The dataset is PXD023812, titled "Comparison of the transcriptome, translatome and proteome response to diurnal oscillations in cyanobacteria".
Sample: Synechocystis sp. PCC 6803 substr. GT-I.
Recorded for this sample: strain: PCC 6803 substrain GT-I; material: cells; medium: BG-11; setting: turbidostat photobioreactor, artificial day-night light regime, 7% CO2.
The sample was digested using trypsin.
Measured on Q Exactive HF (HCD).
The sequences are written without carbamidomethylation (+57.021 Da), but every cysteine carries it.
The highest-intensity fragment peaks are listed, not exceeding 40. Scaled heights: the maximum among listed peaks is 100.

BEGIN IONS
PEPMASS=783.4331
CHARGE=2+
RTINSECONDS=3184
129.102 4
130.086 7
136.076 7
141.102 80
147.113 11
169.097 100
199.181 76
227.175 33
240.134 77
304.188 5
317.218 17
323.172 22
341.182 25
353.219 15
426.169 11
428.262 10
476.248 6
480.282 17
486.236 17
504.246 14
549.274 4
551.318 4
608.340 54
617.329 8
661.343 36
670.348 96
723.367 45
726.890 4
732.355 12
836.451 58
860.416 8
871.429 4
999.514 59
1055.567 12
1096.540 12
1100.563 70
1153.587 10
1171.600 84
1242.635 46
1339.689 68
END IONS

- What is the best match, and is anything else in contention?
  ILPAATYLDGAYGLK
How sure: very strong, 99%

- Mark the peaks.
  169.10 -> internal-PA, 670.35 -> y13(2+), 1171.60 -> y11, 141.10 -> internal-PA-CO, 240.13 -> internal-PAA, 199.18 -> a2, 1100.56 -> y10, 1339.69 -> y13, 999.51 -> y9, 836.45 -> y8, 608.34 -> y6, 1242.64 -> y12, 723.37 -> y7, 661.34 -> y13-H2O(2+), 227.18 -> b2, 341.18 -> internal-PAAT, 480.28 -> y4, 317.22 -> y3, 353.22 -> internal-LPAA, 504.25 -> internal-PAATY, 147.11 -> y1, 1153.59 -> y11-H2O, 617.33 -> internal-PAATYL, 130.09 -> y1-NH3, 136.08 -> imm(Y), 551.32 -> y5, 726.89 -> y14(2+), 129.10 -> y1-H2O

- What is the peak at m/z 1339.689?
  m/z: 1339.689 | Ion: y13 | Description: the last 13 residues (PAATYLDGAYGLK), charge 1+